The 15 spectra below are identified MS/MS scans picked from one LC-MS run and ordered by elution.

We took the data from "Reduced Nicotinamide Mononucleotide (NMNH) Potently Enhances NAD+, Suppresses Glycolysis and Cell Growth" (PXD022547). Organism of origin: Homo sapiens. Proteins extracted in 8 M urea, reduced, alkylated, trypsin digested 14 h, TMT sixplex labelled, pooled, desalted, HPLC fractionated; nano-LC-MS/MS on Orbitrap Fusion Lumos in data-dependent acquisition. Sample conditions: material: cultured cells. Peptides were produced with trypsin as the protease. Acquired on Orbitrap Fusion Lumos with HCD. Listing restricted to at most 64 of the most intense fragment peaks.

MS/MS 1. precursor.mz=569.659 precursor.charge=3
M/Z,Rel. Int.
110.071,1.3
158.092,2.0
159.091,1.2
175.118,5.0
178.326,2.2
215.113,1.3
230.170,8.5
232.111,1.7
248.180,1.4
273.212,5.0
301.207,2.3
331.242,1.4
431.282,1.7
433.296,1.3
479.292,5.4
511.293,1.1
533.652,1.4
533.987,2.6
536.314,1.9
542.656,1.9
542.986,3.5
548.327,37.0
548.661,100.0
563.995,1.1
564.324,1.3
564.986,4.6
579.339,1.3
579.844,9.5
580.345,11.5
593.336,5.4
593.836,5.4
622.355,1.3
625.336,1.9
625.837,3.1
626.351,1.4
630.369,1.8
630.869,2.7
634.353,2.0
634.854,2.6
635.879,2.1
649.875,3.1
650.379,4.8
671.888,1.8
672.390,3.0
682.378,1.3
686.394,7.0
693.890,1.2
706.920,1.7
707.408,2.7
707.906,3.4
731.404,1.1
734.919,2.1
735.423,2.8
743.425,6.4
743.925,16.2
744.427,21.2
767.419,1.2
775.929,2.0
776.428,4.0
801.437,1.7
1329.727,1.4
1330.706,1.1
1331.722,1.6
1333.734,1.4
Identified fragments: 175.12 y1; 686.39 y6; 579.84 y8^2; 630.37 y9^2; 301.21 b1; 511.29 b5^2; 625.34 b7^2; 158.09 y1-NH3; 215.11 y2-NH3; 273.21 a1; 548.33 precursor-CH4SO^3; 230.17 whole tag; 580.35 y8^2 13C; 630.87 y9^2 13C
Peptide matches:
* (tmt)-AM(ox)TK(tmt)DNNLLGR | 90%
Formula: C66[13C]8H129N19[15N]2O22S | Intensity explained: 28% | Bonds covered: 6 of 10

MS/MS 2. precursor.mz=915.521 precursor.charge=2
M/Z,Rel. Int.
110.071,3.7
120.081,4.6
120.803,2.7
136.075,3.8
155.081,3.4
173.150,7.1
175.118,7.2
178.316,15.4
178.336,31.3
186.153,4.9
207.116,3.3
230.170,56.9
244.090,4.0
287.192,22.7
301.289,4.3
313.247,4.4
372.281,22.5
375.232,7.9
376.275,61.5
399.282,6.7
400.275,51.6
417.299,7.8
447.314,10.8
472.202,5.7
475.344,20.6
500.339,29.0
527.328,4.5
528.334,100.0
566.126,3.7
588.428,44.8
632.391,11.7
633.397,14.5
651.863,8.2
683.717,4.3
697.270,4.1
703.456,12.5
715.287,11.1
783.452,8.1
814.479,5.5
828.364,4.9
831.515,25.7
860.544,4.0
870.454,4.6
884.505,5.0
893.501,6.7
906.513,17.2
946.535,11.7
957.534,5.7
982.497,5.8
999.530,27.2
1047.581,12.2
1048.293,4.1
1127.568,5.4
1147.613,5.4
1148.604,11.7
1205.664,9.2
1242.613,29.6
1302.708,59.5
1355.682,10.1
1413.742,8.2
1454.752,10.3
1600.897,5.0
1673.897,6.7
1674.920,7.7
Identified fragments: 376.28 y1; 475.34 y2; 588.43 y3; 703.46 y4; 831.52 y5; 946.54 y6; 1047.58 y7; 1205.66 y9; 1302.71 y10; 651.86 y10^2; 287.19 b1; 400.28 b2; 528.33 b3; 783.45 b6; 884.51 b7; 999.53 b8; 1242.61 b10; 1355.68 b11; 1454.75 b12; 814.48 y5-NH3; 1413.74 y11-NH3; 982.50 b8-NH3; 372.28 a2; 500.34 a3; 906.51 precursor-H2O^2; 155.08 int. PG; 244.09 int. DQ; 472.20 int. DQDL; 230.17 whole tag
Peptide matches:
* (tmt)-GLQPGTTDQDLVK(tmt) | 99%
Formula: C74[13C]8H138N18[15N]2O26 | Intensity explained: 73% | Bonds covered: 11 of 12 | Species: Homo sapiens

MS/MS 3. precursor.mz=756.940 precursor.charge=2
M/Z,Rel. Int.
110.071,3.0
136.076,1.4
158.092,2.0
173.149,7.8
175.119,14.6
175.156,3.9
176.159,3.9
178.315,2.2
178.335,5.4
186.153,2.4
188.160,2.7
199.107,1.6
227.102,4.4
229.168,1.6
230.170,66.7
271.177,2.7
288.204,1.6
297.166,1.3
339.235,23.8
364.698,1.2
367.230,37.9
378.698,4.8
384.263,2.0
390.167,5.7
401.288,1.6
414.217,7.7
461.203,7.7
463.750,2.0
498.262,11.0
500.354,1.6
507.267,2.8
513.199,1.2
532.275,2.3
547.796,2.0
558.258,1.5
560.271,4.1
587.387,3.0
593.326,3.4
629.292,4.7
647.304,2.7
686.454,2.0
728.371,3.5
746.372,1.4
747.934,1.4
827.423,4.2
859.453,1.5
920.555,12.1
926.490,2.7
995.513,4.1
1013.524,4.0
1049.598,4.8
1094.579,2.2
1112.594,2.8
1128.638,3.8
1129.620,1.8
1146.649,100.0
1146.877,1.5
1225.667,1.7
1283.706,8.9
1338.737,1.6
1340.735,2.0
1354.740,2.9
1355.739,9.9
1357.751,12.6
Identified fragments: 175.12 y1; 288.20 y2; 401.29 y3; 500.35 y4; 587.39 y5; 686.45 y6; 920.56 y8; 1049.60 y9; 1146.65 y10; 367.23 b1; 593.33 b3; 827.42 b5; 414.22 b5^2; 926.49 b6; 463.75 b6^2; 1013.52 b7; 507.27 b7^2; 1112.59 b8; 1225.67 b9; 158.09 y1-NH3; 271.18 y2-NH3; 384.26 y3-NH3; 1128.64 y10-H2O; 1129.62 y10-NH3; 995.51 b7-H2O; 498.26 b7-H2O^2; 1094.58 b8-H2O; 547.80 b8-H2O^2; 339.24 a1; 747.93 precursor-H2O^2; 199.11 int. PE-CO; 227.10 int. PE; 390.17 int. PEY; 461.20 int. PEYA; 560.27 int. PEYAV; 647.30 int. PEYAVS; 110.07 imm(H); 136.08 imm(Y); 230.17 whole tag
Peptide matches:
* (tmt)-HPEYAVSVLLR | 99%
Formula: C67[13C]4H114N17[15N]O18 | Intensity explained: 80% | Bonds covered: 9 of 10 | Species: Bos taurus

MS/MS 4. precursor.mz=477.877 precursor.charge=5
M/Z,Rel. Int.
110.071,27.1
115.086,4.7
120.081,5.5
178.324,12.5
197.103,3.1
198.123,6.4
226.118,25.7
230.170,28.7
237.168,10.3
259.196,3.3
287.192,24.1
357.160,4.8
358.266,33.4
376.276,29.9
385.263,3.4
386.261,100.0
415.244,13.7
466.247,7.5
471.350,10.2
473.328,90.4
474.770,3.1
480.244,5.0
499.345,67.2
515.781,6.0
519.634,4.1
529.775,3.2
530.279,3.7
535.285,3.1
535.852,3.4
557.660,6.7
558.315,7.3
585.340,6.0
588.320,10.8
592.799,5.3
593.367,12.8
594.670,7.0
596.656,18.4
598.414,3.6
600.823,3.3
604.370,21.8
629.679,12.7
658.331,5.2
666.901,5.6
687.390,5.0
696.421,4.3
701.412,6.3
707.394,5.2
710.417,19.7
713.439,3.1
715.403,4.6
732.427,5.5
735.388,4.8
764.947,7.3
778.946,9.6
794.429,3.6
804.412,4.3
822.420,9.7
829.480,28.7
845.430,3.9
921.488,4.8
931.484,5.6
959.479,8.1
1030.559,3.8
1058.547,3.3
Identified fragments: 376.28 y1; 473.33 y2; 237.17 y2^2; 604.37 y3; 732.43 y4; 829.48 y5; 415.24 y5^2; 600.82 y8^2; 658.33 y9^2; 558.32 y10^3; 596.66 y11^3; 629.68 y12^3; 287.19 b1; 386.26 b2; 499.35 b3; 598.41 b4; 713.44 b5; 535.85 b6^2; 593.37 b7^2; 666.90 b8^2; 710.42 b9^2; 778.95 b10^2; 519.63 b10^3; 594.67 b12^3; 715.40 y4-NH3; 701.41 b9-H2O^2; 259.20 a1; 358.27 a2; 471.35 a3; 198.12 int. PQ-CO; 226.12 int. PQ; 357.16 int. PQM; 588.32 int. DK(tmt)D; 687.39 int. VDK(tmt)D; 707.39 int. K(tmt)DFS; 735.39 int. DK(tmt)DF; 110.07 imm(H); 120.08 imm(F); 230.17 whole tag
Peptide matches:
* (tmt)-GVIVDK(tmt)DFSHPQMPK(tmt) | 99%
Formula: C100[13C]12H180N23[15N]3O28S | Intensity explained: 84% | Bonds covered: 14 of 14 | Species: Homo sapiens

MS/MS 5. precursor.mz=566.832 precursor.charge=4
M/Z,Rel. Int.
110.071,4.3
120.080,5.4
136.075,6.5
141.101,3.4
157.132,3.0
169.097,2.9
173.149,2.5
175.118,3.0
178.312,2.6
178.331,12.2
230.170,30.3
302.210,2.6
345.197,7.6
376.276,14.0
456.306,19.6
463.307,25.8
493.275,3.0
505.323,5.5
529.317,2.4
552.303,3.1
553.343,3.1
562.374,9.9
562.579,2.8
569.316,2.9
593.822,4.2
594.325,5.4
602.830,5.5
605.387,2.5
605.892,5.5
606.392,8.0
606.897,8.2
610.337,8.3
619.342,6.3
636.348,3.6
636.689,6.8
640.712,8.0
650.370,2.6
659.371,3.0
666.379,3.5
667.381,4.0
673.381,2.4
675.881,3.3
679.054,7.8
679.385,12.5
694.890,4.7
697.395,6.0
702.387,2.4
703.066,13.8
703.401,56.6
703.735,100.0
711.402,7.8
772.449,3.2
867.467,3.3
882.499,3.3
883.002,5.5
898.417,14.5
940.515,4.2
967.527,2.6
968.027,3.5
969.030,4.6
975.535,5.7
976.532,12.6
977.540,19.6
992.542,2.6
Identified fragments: 376.28 y1; 505.32 y2; 456.31 y5^3; 640.71 y10^3; 345.20 b1; 898.42 b6; 562.58 precursor-NH3^4; 120.08 imm(F); 230.17 whole tag
Peptide matches:
* (tmt)-DFGSFDK(tmt)FK(tmt)EK(tmt) | 90%
Formula: C95[13C]16H170N18[15N]4O27 | Intensity explained: 19% | Bonds covered: 4 of 10 | Species: Homo sapiens

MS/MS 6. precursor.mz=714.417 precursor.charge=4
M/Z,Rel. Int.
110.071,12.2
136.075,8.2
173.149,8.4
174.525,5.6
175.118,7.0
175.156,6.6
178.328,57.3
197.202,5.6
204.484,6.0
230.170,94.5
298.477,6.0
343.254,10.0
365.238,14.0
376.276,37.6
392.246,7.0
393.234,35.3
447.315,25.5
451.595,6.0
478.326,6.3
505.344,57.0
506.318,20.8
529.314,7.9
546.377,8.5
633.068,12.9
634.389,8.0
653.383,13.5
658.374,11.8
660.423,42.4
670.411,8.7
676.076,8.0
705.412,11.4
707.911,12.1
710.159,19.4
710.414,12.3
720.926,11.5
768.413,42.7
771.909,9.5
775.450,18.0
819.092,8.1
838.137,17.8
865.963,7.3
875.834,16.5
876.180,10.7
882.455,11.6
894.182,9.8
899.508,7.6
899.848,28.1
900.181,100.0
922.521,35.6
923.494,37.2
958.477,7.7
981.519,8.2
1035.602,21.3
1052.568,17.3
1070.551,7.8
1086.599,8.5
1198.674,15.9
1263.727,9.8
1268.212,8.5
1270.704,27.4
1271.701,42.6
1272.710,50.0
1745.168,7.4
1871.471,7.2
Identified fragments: 376.28 y1; 505.34 y4^2; 670.41 y7^2; 720.93 y8^2; 633.07 y10^3; 676.08 y11^3; 838.14 y15^3; 343.25 b1; 529.31 b3; 958.48 b6; 658.37 b7^2; 707.91 b8^2; 865.96 b11^2; 923.49 b12^2; 1052.57 b14-H2O^2; 710.16 precursor-NH3^4; 136.08 imm(Y); 230.17 whole tag; 710.41 precursor-NH3^4 13C
Peptide matches:
* (tmt)-LGEWNEK(tmt)VTQSDLYK(tmt)K(tmt) | 99%
Formula: C119[13C]16H216N26[15N]4O36 | Intensity explained: 33% | Bonds covered: 10 of 15 | Species: Homo sapiens
Probable second peptide in the scan: (tmt)-YIFDNVAK(tmt) (2+), giving 447.32 y2; 506.32 b2; 546.38 y3; 653.38 b3; 660.42 y4; 768.41 b4; 775.45 y5; 882.46 b5; 922.52 y6; 981.52 b6; 1035.60 y7

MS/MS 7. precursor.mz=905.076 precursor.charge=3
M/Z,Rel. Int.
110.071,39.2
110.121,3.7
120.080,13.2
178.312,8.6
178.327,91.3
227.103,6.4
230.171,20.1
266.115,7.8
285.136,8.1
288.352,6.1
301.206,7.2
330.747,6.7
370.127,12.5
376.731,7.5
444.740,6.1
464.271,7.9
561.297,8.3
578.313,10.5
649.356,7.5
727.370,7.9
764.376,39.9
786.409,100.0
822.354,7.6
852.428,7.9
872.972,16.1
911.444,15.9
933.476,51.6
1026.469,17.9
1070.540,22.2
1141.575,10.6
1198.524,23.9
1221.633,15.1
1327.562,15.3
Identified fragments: 561.30 y5; 786.41 y7; 933.48 y8; 1070.54 y9; 1141.58 y10; 301.21 b1; 464.27 b2; 578.31 b3; 649.36 b4; 764.38 b5; 911.44 b6; 1026.47 b7; 1198.52 b9; 1327.56 b10; 285.14 int. HF; 110.07 imm(H); 120.08 imm(F); 230.17 whole tag
Peptide matches:
* (tmt)-AYNADFDGDEMNAHFPQSELGR | 99%
Formula: C114[13C]4H170N31[15N]O40S | Intensity explained: 67% | Bonds covered: 14 of 21 | Species: Homo sapiens

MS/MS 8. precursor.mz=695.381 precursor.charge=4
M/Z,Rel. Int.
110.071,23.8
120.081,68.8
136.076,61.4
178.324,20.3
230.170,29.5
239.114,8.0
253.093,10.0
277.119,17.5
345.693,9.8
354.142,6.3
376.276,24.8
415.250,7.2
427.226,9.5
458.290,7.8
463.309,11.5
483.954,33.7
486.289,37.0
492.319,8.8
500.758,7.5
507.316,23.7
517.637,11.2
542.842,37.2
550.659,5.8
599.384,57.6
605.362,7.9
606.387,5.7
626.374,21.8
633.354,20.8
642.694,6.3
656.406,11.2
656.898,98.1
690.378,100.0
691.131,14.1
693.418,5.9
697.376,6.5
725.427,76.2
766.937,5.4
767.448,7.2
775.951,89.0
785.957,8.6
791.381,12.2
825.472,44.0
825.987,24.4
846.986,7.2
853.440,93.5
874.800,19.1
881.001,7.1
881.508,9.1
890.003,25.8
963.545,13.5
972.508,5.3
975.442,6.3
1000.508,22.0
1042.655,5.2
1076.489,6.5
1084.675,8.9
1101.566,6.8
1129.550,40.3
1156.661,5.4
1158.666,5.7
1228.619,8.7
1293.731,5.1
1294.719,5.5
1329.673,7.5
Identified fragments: 376.28 y1; 463.31 y2; 626.37 y3; 492.32 y4^2; 1084.68 y5; 542.84 y5^2; 599.38 y6^2; 656.90 y7^2; 725.43 y8^2; 483.95 y8^3; 775.95 y9^2; 517.64 y9^3; 550.66 y10^3; 890.00 y11^2; 963.55 y12^2; 642.69 y12^3; 415.25 b3; 486.29 b4; 633.35 b5; 690.38 b6; 853.44 b7; 1000.51 b8; 1129.55 b9; 1228.62 b10; 1329.67 b11; 791.38 b13^2; 881.00 y11-H2O^2; 458.29 a4; 605.36 a5; 972.51 a8; 691.13 precursor-NH3^4; 239.11 int. TH; 253.09 int. HD; 277.12 int. FE; 354.14 int. THD; 110.07 imm(H); 120.08 imm(F); 136.08 imm(Y); 230.17 whole tag; 881.51 y11-H2O^2 13C
Peptide matches:
* (tmt)-GAGAFGYFEVTHDITK(tmt)YSK(tmt) | 99%
Formula: C121[13C]12H199N26[15N]3O35 | Intensity explained: 81% | Bonds covered: 16 of 18 | Species: Homo sapiens

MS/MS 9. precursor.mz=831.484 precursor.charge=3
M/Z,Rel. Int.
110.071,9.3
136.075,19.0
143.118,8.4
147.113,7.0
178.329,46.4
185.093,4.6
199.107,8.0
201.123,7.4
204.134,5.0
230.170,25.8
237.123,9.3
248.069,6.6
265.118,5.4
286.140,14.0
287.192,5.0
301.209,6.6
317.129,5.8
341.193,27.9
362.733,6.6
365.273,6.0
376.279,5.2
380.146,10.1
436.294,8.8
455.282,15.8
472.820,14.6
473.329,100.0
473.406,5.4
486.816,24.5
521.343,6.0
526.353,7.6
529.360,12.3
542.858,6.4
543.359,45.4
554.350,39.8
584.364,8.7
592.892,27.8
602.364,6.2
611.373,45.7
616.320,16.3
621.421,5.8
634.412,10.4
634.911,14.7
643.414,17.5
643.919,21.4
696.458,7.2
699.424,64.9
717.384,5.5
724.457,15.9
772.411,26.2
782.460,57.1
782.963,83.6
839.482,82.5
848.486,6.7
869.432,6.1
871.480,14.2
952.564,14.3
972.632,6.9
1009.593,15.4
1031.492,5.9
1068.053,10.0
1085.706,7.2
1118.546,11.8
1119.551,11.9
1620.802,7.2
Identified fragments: 376.28 y1; 473.33 y2; 602.36 y3; 699.42 y4; 436.29 b4^2; 972.63 b5; 486.82 b5^2; 1085.71 b6; 543.36 b6^2; 592.89 b7^2; 643.41 b8^2; 782.46 b10^2; 584.36 y3-H2O; 634.41 b8-H2O^2; 634.91 b8-NH3^2; 201.12 int. VT; 237.12 int. TY-CO; 265.12 int. TY; 380.15 int. TYD; 136.08 imm(Y); 230.17 whole tag; 643.92 b8^2 13C; 782.96 b10^2 13C
Peptide matches:
* (tmt)-K(tmt)GINTLVTYDMVPEPK(tmt) | 99%
Formula: C105[13C]12H193N22[15N]3O31S | Intensity explained: 50% | Bonds covered: 10 of 15 | Species: Homo sapiens

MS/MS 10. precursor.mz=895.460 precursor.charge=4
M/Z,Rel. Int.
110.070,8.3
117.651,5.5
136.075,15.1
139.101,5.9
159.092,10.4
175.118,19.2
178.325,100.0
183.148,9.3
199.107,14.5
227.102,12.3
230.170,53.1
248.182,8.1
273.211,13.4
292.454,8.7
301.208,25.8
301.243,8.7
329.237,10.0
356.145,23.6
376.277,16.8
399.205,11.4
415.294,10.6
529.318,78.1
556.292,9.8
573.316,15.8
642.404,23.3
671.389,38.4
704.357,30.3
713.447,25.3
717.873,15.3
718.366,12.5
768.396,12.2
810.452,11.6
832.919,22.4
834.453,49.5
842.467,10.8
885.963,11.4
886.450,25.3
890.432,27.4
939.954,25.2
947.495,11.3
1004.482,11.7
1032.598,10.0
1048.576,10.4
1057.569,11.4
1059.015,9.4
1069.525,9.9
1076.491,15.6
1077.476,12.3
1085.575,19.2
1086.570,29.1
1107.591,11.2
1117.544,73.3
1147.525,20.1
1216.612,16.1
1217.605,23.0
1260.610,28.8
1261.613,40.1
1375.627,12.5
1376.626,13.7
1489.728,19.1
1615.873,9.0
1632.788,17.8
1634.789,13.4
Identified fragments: 376.28 y1; 1032.60 y7; 717.87 y11^2; 768.40 y12^2; 832.92 y13^2; 890.43 y14^2; 939.95 y15^2; 1004.48 y16^2; 1117.54 y18^2; 329.24 b1; 671.39 b4; 834.45 b5; 1048.58 b7; 301.24 a1; 356.15 int. PEE; 136.08 imm(Y); 230.17 whole tag
Peptide matches:
* (tmt)-VLDNYLTSPLPEEVDETSAEDEGVSQRK(tmt) | 90%
Formula: C148[13C]8H250N36[15N]2O57 | Intensity explained: 33% | Bonds covered: 13 of 27 | Species: Homo sapiens

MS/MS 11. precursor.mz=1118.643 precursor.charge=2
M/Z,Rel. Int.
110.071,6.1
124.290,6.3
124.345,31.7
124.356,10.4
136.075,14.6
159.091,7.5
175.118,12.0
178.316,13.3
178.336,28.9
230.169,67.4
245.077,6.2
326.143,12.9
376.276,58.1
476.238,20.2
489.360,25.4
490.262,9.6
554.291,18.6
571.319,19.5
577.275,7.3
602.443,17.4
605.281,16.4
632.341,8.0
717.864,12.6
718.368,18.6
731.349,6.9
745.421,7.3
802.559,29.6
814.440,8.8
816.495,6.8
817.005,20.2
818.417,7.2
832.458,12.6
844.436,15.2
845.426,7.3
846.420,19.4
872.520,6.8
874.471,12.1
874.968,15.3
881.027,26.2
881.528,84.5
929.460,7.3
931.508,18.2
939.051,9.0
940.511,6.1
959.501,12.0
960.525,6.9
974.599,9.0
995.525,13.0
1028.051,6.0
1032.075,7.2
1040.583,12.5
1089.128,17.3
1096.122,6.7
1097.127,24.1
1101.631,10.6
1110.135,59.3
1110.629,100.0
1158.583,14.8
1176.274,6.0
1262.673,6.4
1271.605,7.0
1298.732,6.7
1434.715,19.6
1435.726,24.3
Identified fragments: 376.28 y1; 489.36 y2; 602.44 y3; 802.56 y5; 974.60 y7; 816.50 y12^2; 881.03 y13^2; 476.24 b2; 605.28 b3; 718.37 b4; 846.42 b5; 959.50 b6; 1262.67 b8; 1434.72 b10; 717.86 b10^2; 874.47 b13^2; 872.52 y13-NH3^2; 931.51 a6; 1110.14 precursor-NH3^2; 230.17 whole tag; 874.97 b13^2 13C; 1110.63 precursor-NH3^2 13C; 1435.73 b10 13C
Peptide matches:
* (tmt)-MDELQLFRGDTVLLK(tmt) | 99%
Formula: C95[13C]8H172N22[15N]2O28S | Intensity explained: 53% | Bonds covered: 10 of 14 | Species: Homo sapiens

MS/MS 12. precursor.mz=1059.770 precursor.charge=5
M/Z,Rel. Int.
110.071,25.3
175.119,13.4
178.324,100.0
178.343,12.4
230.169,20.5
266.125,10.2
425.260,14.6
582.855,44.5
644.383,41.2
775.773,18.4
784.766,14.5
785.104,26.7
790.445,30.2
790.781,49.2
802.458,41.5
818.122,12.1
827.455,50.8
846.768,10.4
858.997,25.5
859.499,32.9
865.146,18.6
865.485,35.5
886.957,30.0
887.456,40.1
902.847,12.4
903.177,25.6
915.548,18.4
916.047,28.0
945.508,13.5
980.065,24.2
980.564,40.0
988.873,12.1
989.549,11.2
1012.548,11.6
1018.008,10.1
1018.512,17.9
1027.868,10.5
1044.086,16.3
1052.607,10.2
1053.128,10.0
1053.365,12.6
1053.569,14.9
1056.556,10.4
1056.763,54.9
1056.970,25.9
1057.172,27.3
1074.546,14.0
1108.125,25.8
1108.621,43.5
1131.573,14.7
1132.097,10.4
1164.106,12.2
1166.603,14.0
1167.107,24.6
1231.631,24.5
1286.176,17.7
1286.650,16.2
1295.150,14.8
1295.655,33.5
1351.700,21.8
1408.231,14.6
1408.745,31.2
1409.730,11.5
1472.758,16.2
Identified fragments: 175.12 y1; 425.26 y3; 886.96 y12^2; 1018.01 y14^2; 1074.55 y15^2; 1166.60 y17^2; 1295.15 y19^2; 1351.70 y20^2; 1408.23 y21^2; 644.38 b4; 582.86 b6^2; 802.46 b10^2; 859.00 b11^2; 915.55 b12^2; 980.07 b13^2; 1044.09 b14^2; 1108.13 b15^2; 784.77 b16^3; 827.46 b17^3; 865.15 b18^3; 902.85 b19^3; 1286.65 y19-NH3^2; 110.07 imm(H); 230.17 whole tag; 785.10 b16^3 13C; 859.50 b11^2 13C; 865.49 b18^3 13C; 887.46 y12^2 13C; 903.18 b19^3 13C; 916.05 b12^2 13C; 980.56 b13^2 13C; 1018.51 y14^2 13C; 1108.62 b15^2 13C; 1167.11 y17^2 13C; 1295.66 y19^2 13C
Peptide matches:
* (tmt)-SIVDYK(tmt)PNLDLLEQQHQLIQEALIFDNK(tmt)HTNYTMEHIR | 90%
Formula: C229[13C]12H380N59[15N]3O69S | Intensity explained: 60% | Bonds covered: 18 of 37 | Species: Homo sapiens

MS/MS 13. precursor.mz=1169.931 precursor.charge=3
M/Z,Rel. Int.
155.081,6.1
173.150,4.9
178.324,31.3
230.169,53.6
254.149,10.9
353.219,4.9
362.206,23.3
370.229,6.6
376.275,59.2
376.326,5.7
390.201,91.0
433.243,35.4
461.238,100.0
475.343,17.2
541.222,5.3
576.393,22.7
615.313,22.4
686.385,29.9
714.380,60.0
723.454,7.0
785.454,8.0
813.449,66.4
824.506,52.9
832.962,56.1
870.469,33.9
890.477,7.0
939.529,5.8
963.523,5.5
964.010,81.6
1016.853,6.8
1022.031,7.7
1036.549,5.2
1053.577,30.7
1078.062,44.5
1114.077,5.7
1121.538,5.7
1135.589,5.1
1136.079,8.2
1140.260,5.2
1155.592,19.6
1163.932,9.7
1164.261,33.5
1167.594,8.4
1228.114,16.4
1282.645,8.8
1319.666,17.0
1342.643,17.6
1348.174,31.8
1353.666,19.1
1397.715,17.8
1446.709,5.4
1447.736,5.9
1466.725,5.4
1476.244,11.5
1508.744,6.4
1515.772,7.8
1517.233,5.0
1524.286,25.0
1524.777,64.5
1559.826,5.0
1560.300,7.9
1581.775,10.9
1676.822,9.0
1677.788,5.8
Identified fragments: 376.28 y1; 475.34 y2; 576.39 y3; 723.45 y4; 824.51 y5; 939.53 y6; 1053.58 y7; 1282.65 y9; 832.96 y12^2; 890.48 y13^2; 964.01 y14^2; 1078.06 y16^2; 1319.67 y21^2; 1348.17 y22^2; 1397.72 y23^2; 1524.29 y26^2; 390.20 b1; 461.24 b2; 615.31 b4; 714.38 b5; 813.45 b6; 870.47 b7; 1167.59 b10; 1353.67 b12; 1581.78 b14; 1228.11 b21^2; 1342.64 b23^2; 1517.23 b26^2; 1036.55 y7-NH3; 1515.77 y26-NH3^2; 362.21 a1; 433.24 a2; 686.39 a5; 785.45 a6; 1163.93 precursor-H2O^3; 1164.26 precursor-NH3^3; 155.08 int. PG; 254.15 int. PGV; 353.22 int. PGVV; 230.17 whole tag; 1524.78 y26^2 13C
Peptide matches:
* (tmt)-C(cam)APGVVGPAEADIDFDIIRNDNDTFTVK(tmt) | 99%
Formula: C148[13C]8H245N37[15N]2O50S | Intensity explained: 87% | Bonds covered: 19 of 27 | Species: Homo sapiens

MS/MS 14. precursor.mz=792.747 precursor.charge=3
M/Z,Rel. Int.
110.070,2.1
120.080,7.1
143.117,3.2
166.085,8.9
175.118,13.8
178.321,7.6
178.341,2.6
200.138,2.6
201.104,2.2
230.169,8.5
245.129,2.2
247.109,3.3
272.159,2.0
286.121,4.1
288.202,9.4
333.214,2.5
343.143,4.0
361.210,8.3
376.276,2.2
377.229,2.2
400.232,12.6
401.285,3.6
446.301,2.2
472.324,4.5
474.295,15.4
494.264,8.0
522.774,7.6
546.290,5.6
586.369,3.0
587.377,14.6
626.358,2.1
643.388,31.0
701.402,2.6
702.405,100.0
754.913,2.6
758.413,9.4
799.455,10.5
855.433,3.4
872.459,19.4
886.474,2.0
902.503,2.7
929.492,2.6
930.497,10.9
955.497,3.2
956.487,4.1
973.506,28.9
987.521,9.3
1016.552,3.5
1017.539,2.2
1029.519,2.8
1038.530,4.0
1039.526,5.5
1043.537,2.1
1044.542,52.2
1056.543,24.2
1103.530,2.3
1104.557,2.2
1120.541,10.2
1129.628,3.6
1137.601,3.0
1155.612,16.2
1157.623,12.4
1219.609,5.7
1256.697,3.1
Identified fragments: 175.12 y1; 288.20 y2; 401.29 y3; 472.32 y4; 586.37 y5; 643.39 y6; 758.41 y7; 872.46 y8; 973.51 y9; 1120.54 y10; 1219.61 y11; 361.21 b1; 474.30 b2; 587.38 b3; 702.41 b4; 799.46 b5; 930.50 b6; 987.52 b7; 1044.54 b8; 1157.62 b9; 1256.70 b10; 626.36 y6-NH3; 855.43 y8-NH3; 955.50 y9-H2O; 956.49 y9-NH3; 1056.54 y10-CH4SO; 1155.61 y11-CH4SO; 333.21 a1; 446.30 a2; 902.50 a6; 1016.55 a8; 1129.63 a9; 247.11 int. VM(ox); 286.12 int. PMG; 343.14 int. PMGG; 230.17 whole tag
Peptide matches:
* (tmt)-MLLDPMGGIVM(ox)TNDGNAILR | 99%
Formula: C98[13C]4H175N26[15N]O31S3 | Intensity explained: 80% | Bonds covered: 19 of 19 | Species: Homo sapiens

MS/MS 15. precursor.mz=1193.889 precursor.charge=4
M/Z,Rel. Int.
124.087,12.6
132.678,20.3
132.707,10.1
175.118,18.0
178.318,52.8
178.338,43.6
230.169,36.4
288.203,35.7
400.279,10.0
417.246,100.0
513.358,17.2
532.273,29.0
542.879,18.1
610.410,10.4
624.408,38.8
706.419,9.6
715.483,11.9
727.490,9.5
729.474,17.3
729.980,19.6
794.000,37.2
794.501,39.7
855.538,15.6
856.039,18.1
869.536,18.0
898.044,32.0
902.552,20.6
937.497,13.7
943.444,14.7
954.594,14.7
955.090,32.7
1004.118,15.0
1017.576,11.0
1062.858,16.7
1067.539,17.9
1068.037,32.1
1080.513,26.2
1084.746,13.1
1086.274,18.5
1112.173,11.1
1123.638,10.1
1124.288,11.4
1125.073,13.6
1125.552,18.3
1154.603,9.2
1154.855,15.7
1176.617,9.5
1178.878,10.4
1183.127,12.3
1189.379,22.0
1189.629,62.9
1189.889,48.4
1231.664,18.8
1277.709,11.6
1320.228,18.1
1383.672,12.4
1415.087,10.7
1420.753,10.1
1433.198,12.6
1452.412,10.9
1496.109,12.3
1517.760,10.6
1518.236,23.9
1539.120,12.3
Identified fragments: 175.12 y1; 288.20 y2; 417.25 y3; 1068.04 y14^2; 1125.55 y15^2; 1062.86 y23^3; 1496.11 y32^3; 400.28 b2; 513.36 b3; 727.49 b5; 1084.75 b6; 542.88 b6^2; 624.41 b7^2; 729.47 b9^2; 794.00 b10^2; 1004.12 b14^2; 1189.38 precursor-H2O^4; 1189.63 precursor-NH3^4; 230.17 whole tag; 729.98 b9^2 13C; 794.50 b10^2 13C; 1189.89 precursor-NH3^4 13C
Peptide matches:
* (tmt)-GILTLK(tmt)YPIEHGIITNWDDM(ox)EK(tmt)IWHHSFYNELR | 90%
Formula: C213[13C]12H338N51[15N]3O58S | Intensity explained: 47% | Bonds covered: 14 of 32